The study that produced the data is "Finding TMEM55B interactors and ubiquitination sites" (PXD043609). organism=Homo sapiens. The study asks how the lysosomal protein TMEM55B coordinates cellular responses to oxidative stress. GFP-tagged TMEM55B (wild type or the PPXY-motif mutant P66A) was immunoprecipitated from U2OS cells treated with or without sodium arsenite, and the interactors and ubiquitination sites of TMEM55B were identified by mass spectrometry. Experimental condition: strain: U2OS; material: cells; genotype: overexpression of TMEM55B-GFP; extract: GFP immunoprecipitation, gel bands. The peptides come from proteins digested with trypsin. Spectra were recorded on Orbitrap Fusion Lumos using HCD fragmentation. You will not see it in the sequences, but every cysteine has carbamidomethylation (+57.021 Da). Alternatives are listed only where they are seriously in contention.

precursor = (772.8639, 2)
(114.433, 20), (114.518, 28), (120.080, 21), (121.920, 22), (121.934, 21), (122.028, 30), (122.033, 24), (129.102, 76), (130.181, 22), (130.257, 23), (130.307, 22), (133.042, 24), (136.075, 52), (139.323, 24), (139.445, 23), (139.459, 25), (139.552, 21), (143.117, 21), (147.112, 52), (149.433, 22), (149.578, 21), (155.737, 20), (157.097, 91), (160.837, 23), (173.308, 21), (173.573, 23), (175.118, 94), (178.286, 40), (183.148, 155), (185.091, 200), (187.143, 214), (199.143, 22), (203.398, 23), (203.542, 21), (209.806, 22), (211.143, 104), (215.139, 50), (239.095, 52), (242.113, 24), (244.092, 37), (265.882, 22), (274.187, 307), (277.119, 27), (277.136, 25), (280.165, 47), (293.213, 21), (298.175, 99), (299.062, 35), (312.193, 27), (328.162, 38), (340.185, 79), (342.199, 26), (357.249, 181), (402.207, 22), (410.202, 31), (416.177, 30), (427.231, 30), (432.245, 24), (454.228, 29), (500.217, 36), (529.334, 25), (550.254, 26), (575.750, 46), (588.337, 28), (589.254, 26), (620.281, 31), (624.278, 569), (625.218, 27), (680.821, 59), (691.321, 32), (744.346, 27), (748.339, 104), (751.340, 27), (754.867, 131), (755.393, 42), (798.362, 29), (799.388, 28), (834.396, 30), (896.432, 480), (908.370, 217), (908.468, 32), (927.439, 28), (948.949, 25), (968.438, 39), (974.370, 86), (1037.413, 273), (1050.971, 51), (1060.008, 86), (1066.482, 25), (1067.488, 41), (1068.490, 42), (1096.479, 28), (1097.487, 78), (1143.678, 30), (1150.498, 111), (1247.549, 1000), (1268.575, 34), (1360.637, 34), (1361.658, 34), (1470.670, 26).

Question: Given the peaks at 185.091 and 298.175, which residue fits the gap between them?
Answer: The two peaks differ by 113.084; this matches leucine or isoleucine (L/I), residue mass 113.084.

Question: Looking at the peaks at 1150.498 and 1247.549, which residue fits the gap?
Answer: The step is 97.051; proline (P) has residue mass 97.053 and matches it.

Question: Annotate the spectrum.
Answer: y1 (175.118), y2 (274.187), y5 (620.281), y6 (691.321), y7 (748.339), y8 (908.370), y9 (1037.413), y10 (1150.498), y10 2+ (575.750), y11 (1247.549), y11 2+ (624.278), y12 (1360.637), y12 2+ (680.821), b2 (185.091), b3 (298.175), b3-H2O (280.165), a2 (157.097), int(PI-CO) (183.148), int(PI) (211.143), int(PLE) (340.185), int(PLEC) (500.217), immonium C(cam) (133.042)

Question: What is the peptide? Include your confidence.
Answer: SPIPLECGAACDVR
P(correct): 99%